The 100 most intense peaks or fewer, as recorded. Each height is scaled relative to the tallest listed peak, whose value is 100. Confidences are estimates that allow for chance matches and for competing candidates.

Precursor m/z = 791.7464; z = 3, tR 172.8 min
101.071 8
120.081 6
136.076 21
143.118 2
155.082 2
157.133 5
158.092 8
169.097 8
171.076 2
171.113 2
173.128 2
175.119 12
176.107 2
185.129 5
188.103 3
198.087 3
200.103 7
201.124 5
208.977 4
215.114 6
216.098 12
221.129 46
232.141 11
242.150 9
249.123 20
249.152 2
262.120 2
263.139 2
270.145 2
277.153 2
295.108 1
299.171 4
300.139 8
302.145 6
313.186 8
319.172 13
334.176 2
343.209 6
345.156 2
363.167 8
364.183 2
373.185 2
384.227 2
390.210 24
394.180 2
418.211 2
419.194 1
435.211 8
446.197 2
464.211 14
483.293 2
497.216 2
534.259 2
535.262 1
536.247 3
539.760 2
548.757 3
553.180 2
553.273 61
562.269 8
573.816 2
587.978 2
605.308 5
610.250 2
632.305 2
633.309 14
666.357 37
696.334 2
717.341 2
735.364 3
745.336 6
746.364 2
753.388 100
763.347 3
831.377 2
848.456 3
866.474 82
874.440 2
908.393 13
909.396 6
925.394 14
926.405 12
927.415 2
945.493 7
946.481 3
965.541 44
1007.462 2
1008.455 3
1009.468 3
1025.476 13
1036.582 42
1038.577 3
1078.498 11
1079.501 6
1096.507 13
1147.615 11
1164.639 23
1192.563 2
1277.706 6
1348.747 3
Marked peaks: imm(Q) at 101.07; imm(F) at 120.08; imm(Y) at 136.08; internal VA-CO at 143.12; internal AI-CO at 157.13; y1-NH3+ at 158.09; internal PA at 169.10; internal VA at 171.11; internal LS-CO at 173.13; y1+ at 175.12; internal AI at 185.13; internal NT-CO at 188.10; internal NT-H2O at 198.09; internal QA at 200.10; internal LS at 201.12; y2-NH3+ at 215.11; internal NT at 216.10; a2+ at 221.13; y2+ at 232.14; internal IQ at 242.15; b2+ at 249.12; internal FN at 262.12; internal YV at 263.14; internal TPA at 270.15; internal LY at 277.15; internal QAV at 299.17; internal PAM at 300.14; y3-NH3+ at 302.15; internal AIQ at 313.19; y3+ at 319.17; internal YVA at 334.18; b3-H2O+ at 345.16; b3+ at 363.17; y4-NH3+ at 373.19; internal AIQA at 384.23; y4+ at 390.21; internal MYV at 394.18; b4+ at 464.21; y5-NH3+ at 536.25; y5+ at 553.27; internal PAMYV at 562.27; y11-H2O++ at 573.82; b6+ at 632.31; internal PAMYVA at 633.31; y6+ at 666.36; b7-H2O+ at 745.34; y7+ at 753.39; b7+ at 763.35; y8-H2O+ at 848.46; y8+ at 866.47; b8-H2O+ at 908.39; b8-H2O+ M+1 at 909.40; y9+ at 965.54; b9-H2O+ at 1007.46; b9-NH3+ at 1008.46; b9+ at 1025.48; y10+ at 1036.58; b10-H2O+ at 1078.50; b10-H2O+ M+1 at 1079.50; b10+ at 1096.51; y11-NH3+ at 1147.62; y11+ at 1164.64; b11-NH3+ at 1192.56; y13+ at 1348.75
Top candidate: TFNTPAMYVAIQAVLSLYASGR - 99%
Modifications: none; Molecular formula: C108H169N27O31S; Stretches of unproven order: T1-F2, P5-A6, Y8-V9

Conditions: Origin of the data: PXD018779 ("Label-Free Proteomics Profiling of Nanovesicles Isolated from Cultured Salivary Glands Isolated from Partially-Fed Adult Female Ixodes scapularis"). organism=Ixodes scapularis. Extracellular vesicles secreted by ex vivo cultured salivary glands of partially fed adult female Ixodes scapularis were purified on a sucrose density gradient and their protein cargo was characterised by label-free proteomics. This is a descriptive cargo catalogue from two independent vesicle preparations, with no compared conditions. Protease for the digest: trypsin. Recorded on Q Exactive HF.